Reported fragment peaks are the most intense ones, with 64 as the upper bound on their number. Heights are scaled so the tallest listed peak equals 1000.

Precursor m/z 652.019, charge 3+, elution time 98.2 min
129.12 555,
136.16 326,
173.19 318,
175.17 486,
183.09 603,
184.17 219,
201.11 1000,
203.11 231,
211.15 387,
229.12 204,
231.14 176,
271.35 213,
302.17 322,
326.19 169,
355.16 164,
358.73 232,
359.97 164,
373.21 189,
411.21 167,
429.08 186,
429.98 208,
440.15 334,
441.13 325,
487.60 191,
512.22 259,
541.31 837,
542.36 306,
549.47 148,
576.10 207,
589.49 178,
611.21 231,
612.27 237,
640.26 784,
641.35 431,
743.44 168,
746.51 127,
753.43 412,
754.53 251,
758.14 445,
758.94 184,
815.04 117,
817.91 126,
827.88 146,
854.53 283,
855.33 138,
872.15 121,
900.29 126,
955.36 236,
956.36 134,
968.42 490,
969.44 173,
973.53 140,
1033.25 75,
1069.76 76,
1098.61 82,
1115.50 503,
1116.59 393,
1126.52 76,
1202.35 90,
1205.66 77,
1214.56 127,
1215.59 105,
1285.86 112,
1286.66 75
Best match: DLPITEAVFNTLVTGHAR
Assignment confidence: 0.99
Formula: C87H140N24O27 | Calculated monoisotopic mass: 1953.0320 Da | Cleavages seen: 11 of 17 | Precursor neutral mass: 1953.035 Da | Stretches of unproven order: D1-L2, I4-A7, G15-A17
Peaks accounted for:
175.17	y1
201.11	a2
229.12	b2
271.35	y5^2
326.19	b3
440.15	y4
512.22	a5
541.31	y5
542.36	y5 13C
549.47	y10-H2O^2
576.10	y16^3
640.26	y6
641.35	y6 13C
753.43	y7
754.53	y7 13C
758.14	b14^2
815.04	y15^2
854.53	y8
855.33	y8 13C
968.42	y9
969.44	y9 13C
1115.50	y10
1116.59	y10 13C
1214.56	y11
1215.59	y11 13C

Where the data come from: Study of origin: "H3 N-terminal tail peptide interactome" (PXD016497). Species sampled: Xenopus laevis. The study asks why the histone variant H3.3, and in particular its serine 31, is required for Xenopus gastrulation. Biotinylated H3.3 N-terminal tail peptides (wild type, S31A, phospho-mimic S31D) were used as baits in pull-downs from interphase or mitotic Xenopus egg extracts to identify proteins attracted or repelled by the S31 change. The digestion used trypsin. Instrument: Orbitrap Fusion, HCD. The fragment scans are low resolution (about ±0.5 m/z).